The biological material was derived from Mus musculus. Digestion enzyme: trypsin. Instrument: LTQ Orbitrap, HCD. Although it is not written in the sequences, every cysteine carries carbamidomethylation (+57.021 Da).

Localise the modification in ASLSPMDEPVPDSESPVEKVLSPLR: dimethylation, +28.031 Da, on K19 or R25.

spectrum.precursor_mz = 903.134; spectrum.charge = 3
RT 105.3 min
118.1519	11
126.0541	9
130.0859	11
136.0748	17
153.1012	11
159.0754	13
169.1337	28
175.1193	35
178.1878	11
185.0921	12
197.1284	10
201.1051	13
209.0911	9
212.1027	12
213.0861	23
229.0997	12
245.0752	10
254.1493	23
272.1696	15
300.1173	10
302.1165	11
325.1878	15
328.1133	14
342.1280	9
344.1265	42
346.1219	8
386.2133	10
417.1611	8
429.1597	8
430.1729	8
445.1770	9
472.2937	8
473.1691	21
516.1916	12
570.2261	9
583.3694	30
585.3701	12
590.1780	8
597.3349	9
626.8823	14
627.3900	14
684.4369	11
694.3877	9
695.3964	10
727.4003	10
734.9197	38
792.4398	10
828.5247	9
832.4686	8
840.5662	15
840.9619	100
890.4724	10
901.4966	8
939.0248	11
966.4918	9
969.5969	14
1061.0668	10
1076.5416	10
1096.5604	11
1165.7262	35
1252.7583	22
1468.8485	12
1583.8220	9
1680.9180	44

The ions y1 at 175.1193, y5 at 585.3701 and y6 at 684.4369 fit K19 and not R25. The site is K19, that is, ASLSPMDEPVPDSESPVEK[Dimethyl]VLSPLR.

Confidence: high
Assigned peaks:
y1	175.1193
y4	472.2937
y5	585.3701
y6	684.4369
y7	840.5662
y8	969.5969
y10	1165.7262
y10^2	583.3694
y11	1252.7583
y11^2	626.8823
y13	1468.8485
y13^2	734.9197
y14^2	792.4398
y15	1680.9180
y15^2	840.9619
y17^2	939.0248
y19^2	1061.0668
b2	159.0754
b3-18	254.1493
internal PV-28	169.1337
internal SP	185.0921
internal PV	197.1284
internal PM-28	201.1051
internal PD	213.0861
internal PM	229.0997
internal DE	245.0752
internal PDS	300.1173
internal DEP	342.1280
internal PMD	344.1265
internal PDSE	429.1597
internal PMDE	473.1691
internal PDSES	516.1916
internal PMDEP	570.2261
y11^2 isotope	627.3900